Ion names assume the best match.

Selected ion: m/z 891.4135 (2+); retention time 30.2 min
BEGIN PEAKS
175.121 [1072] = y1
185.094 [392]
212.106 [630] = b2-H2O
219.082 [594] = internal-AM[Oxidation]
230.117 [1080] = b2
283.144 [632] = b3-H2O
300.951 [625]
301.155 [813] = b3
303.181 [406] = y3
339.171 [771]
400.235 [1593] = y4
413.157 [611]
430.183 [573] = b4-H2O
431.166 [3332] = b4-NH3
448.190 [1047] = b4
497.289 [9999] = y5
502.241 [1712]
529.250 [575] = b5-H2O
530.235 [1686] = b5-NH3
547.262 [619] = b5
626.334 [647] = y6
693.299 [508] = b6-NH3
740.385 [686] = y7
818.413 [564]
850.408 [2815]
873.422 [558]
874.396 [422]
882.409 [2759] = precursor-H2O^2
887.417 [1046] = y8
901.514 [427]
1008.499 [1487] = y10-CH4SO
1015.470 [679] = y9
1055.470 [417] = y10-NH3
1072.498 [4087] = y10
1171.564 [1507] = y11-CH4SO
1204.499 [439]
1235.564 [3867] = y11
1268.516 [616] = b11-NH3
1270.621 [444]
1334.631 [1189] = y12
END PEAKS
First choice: QTAM[Oxidation]VYGQM[Oxidation]NEPPGAR (99%)
Modifications: oxidation on M4 and oxidation on M9
Formula: C73H116N22O26S2
Calculated mass: 1780.7873 Da
Error: +14.1 ppm
Bond coverage: 13 of 15
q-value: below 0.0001
Observed mass: 1780.812 Da

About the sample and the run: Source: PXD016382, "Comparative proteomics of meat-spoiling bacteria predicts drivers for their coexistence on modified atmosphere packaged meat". Protein digestion was performed with trypsin. The peptide ions were fragmented by HCD; the mass spectrometer was Q Exactive HF-X.